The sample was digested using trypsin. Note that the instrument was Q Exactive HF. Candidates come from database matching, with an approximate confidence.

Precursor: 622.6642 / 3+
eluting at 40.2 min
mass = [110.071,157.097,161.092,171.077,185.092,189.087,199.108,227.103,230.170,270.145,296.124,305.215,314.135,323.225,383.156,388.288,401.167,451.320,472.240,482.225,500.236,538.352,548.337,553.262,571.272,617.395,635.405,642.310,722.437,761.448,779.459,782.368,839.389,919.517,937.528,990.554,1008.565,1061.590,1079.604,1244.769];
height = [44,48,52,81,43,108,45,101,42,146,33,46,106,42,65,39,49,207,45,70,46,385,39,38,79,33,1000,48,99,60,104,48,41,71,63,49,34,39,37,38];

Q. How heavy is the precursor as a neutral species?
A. From (m/z − 1.00728) × 3 we get 1864.971 Da.

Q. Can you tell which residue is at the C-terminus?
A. Lysine [K].

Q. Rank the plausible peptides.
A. TSVPESSVAAGTGSPSK[TMTpro]
Conf.: 0.99

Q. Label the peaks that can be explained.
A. 635.405 y3, 538.352 y2, 451.320 y1, 270.145 b3-H2O, 189.087 b2, 314.135 internal PES, 779.459 y5, 227.103 internal PE, 722.437 y4, 171.077 b2-H2O, 571.272 internal PESSVA, 919.517 y7-H2O, 937.528 y7, 761.448 y5-H2O, 161.092 a2, 401.167 internal PESS, 990.554 y8-H2O, 157.097 internal SP-CO, 500.236 internal PESSV, 305.215 cleaved tag, 199.108 internal PE-CO, 185.092 internal SP, 1061.590 y9-H2O, 1079.604 y9, 1008.565 y8, 296.124 internal PES-H2O, 617.395 y3-H2O

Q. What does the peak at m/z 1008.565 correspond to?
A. The ion observed at m/z 1008.565 is y8. It represents the last 8 residues (AGTGSPSK), charge 1+.